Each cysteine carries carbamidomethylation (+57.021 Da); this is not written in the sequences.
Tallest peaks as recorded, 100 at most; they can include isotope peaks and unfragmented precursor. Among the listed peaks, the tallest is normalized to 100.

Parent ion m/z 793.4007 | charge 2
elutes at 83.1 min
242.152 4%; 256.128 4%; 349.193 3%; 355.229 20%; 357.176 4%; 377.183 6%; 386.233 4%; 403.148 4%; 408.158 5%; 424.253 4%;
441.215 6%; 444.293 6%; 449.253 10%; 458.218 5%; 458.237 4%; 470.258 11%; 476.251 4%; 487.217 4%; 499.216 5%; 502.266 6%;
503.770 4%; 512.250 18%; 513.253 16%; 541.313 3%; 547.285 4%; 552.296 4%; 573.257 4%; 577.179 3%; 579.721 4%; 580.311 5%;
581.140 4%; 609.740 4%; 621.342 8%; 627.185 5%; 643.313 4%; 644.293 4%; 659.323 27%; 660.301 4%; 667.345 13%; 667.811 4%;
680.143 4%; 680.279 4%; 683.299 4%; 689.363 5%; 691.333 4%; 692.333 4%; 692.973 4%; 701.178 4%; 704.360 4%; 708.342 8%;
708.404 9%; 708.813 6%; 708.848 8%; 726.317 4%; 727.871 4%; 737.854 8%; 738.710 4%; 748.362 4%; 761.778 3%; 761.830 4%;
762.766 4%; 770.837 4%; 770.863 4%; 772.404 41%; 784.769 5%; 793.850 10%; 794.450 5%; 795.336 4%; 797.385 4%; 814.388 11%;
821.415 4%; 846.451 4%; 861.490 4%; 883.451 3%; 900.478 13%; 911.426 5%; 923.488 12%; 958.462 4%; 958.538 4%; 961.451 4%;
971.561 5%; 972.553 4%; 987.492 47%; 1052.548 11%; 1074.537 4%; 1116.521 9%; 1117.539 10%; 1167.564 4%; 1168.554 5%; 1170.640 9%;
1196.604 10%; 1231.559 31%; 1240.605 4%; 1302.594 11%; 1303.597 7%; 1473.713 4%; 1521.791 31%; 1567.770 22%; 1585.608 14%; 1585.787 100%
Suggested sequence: IGLADESQLFAM[Oxidation]FK
How sure: almost certain, 99%
Alternatives: none in contention
Mods: oxidation on M12
Molecular formula: C72H112N16O22S
Monoisotopic mass: 1584.7858 Da
Share of listed intensity explained: 46%
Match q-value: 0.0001
Protein match: Lipocalin-15 isoform X1 (lcn15, A0A9Q9V3K1)
Precursor neutral mass: 1584.787 Da
Order not shown by the fragments: I1-G2, S7-Q8, M12-K14
Interpreted peaks: 1585.787: precursor, 987.492: y8, 772.404: y6, 1231.559: y10, 659.323: y5, 355.229: b4, 512.250: y4, 923.488: y8-64, 1302.594: y11, 470.258: b5, 814.388: b8, 1116.521: y9, 708.404: y6-64, 708.342: y12^2, 708.848: y12^2+i, 1303.597: y11+i, 441.215: y3, 458.218: int. ESQL, 1167.564: y10-64, 1074.537: b10, 357.176: int. GLAD

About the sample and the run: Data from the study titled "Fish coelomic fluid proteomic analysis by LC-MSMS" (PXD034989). Digestion of the proteins employed trypsin. Instrument used: timsTOF Pro.